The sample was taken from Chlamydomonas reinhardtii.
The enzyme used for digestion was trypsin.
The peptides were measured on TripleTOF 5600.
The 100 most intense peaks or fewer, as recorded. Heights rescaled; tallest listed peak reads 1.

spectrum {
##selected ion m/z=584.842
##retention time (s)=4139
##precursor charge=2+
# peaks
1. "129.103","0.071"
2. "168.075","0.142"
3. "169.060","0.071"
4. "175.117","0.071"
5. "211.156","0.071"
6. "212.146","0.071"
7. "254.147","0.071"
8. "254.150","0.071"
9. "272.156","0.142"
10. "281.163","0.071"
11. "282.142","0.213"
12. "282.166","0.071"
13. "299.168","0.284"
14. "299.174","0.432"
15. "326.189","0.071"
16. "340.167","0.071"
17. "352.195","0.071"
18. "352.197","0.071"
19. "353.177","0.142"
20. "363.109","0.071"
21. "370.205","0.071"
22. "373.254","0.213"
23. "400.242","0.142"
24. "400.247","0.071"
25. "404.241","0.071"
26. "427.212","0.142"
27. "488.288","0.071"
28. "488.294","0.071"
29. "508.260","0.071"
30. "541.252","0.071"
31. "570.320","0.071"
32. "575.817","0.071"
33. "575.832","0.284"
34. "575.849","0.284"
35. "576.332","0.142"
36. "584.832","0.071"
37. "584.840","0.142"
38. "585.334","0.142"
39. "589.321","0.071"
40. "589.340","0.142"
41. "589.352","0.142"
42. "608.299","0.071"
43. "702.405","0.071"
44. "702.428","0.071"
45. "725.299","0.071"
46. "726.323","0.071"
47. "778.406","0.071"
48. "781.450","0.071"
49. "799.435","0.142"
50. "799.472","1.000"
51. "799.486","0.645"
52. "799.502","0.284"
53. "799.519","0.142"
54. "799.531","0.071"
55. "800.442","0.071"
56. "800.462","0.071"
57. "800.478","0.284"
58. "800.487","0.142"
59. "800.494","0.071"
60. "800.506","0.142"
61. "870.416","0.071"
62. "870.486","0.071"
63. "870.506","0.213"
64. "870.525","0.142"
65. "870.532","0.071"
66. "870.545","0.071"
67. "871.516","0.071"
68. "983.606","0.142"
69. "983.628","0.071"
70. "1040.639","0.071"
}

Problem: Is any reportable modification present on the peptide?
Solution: The answer is no.

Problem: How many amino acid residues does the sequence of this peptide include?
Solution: The peptide has 11 residues.

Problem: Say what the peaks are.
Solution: 168.075 is b2-18, 169.060 is b2-17, 175.117 is y1, 281.163 is b3-18, 282.142 is b3-17, 299.174 is b3, 352.197 is b4-18, 353.177 is b4-17, 370.205 is b4, 373.254 is y3, 400.242 is y7^2+, 488.288 is y4, 575.832 is precursor-18^2+, 576.332 is precursor-18^2+ M+1, 584.840 is precursor^2+, 589.321 is y5, 702.405 is y6, 778.406 is b8-18, 781.450 is y7-18, 799.472 is y7, 870.506 is y8, 983.606 is y9

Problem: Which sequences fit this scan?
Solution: QGLAPLTDVVR
Match probability: 0.99